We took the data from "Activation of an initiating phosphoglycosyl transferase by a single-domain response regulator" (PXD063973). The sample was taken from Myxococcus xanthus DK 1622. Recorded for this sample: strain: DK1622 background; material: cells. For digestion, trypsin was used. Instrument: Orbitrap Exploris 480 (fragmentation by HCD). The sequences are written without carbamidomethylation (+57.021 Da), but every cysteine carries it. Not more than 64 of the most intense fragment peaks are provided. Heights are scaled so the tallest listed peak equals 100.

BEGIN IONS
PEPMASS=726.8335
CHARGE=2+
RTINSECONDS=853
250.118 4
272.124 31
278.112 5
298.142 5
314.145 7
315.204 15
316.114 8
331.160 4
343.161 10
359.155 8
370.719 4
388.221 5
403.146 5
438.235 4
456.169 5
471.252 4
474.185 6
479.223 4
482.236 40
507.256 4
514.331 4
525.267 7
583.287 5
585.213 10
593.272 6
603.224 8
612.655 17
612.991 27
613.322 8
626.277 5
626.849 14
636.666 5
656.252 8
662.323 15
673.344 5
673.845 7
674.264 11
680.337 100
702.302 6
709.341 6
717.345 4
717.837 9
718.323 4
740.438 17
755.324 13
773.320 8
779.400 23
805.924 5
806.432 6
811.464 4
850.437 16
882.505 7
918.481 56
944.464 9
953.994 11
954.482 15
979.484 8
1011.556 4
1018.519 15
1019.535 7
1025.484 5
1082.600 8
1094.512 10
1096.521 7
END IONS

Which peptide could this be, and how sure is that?
1) ATGEDEAVPTPAASH (confidence 0.99)

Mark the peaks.
- y3, 314.145
- int(DEA), 316.114
- a4, 331.160
- b4, 359.155
- int(TGED), 403.146
- int(PTPAA), 438.235
- b5-H2O, 456.169
- b5, 474.185
- y5, 482.236
- int(PTPAAS), 525.267
- y6, 583.287
- b6-H2O, 585.213
- b6, 603.224
- b7-H2O, 656.252
- y7-H2O, 662.323
- b7, 674.264
- y7, 680.337
- p-H2O++, 717.837
- p-NH3++, 718.323
- b8-H2O, 755.324
- b8, 773.320
- y8, 779.400
- y9, 850.437
- y10, 979.484
- y11, 1094.512